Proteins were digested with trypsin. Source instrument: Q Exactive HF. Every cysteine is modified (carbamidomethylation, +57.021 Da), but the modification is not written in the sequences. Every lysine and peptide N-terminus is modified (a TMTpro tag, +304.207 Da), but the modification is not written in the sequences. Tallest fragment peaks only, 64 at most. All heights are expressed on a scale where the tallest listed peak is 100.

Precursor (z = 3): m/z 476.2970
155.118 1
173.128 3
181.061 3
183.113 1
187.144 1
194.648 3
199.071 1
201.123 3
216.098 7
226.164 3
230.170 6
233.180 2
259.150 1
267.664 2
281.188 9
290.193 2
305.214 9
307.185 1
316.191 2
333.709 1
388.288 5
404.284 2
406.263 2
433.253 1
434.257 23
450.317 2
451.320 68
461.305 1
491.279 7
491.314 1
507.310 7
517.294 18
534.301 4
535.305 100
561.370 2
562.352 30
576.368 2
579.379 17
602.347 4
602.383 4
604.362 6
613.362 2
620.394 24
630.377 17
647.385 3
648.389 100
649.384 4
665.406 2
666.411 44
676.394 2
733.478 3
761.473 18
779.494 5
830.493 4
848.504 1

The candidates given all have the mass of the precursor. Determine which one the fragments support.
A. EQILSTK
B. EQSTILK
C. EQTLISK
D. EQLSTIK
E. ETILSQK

E

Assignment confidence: very strong, 99%
Peak annotations: 173.128 (int LS-CO), 183.113 (int LS-H2O), 201.123 (int LS), 216.098 (int SQ), 226.164 (y1²⁺), 290.193 (y2²⁺), 305.214 (whole tag), 333.709 (y3²⁺), 406.263 (a1), 434.257 (b1), 451.320 (y1), 507.310 (a2), 517.294 (b2-H2O), 535.305 (b2), 561.370 (y2-H2O), 562.352 (y2-NH3), 579.379 (y2), 620.394 (a3), 630.377 (b3-H2O), 648.389 (b3), 649.384 (y3-NH3), 666.411 (y3), 733.478 (a4), 761.473 (b4), 779.494 (y4), 830.493 (b5-H2O), 848.504 (b5)